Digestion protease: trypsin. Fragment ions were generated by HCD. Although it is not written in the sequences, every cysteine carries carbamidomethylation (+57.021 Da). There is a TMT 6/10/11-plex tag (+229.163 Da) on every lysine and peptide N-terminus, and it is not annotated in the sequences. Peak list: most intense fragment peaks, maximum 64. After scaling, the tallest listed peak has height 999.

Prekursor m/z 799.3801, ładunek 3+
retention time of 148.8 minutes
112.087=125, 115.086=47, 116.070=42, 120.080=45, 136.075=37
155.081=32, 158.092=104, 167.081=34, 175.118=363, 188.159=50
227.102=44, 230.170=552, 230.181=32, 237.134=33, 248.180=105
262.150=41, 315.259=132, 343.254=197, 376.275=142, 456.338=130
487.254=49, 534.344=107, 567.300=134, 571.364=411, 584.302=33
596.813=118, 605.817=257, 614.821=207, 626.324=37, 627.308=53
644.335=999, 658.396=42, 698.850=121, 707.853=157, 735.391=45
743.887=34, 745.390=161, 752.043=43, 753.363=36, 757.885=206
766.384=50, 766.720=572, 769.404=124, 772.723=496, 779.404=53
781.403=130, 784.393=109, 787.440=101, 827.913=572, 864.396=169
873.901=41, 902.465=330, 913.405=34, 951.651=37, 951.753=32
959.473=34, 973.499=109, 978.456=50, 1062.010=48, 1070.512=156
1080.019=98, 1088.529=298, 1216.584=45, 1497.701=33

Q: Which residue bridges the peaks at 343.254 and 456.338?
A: A gap of 113.084 fits leucine or isoleucine (L/I), residue mass 113.084.

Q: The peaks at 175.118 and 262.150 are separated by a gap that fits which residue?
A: The spacing comes out at 87.032. That corresponds to serine (S), residue mass 87.032.

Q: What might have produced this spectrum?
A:
  LLDSEDADQAARAS[+79.9663]PPSTSR [very high]

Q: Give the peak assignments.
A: 644.335 y6 | 766.720 p-H3PO4(3+) | 827.913 b14-H3PO4(2+) | 230.170 cleaved tag | 571.364 b3 | 175.118 y1 | 902.465 b6 | 1088.529 b8 | 605.817 y12-H3PO4(2+) | 757.885 b12(2+) | 343.254 b1 | 864.396 y17-H3PO4(2+) | 1070.512 b8-H2O | 315.259 a1 | 456.338 b2 | 112.087 imm(R-NH3) | 698.850 y14-H3PO4(2+) | 784.393 y8-H3PO4 | 973.499 b7 | 158.092 y1-NH3 | 787.440 b5 | 627.308 y6-NH3 | 978.456 y19-H3PO4(2+) | 1216.584 b9 | 658.396 b4 | 262.150 y2 | 626.324 y6-H2O

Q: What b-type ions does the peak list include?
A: b1, b2, b3, b4, b5, b6, b7, b8, b9 and b12.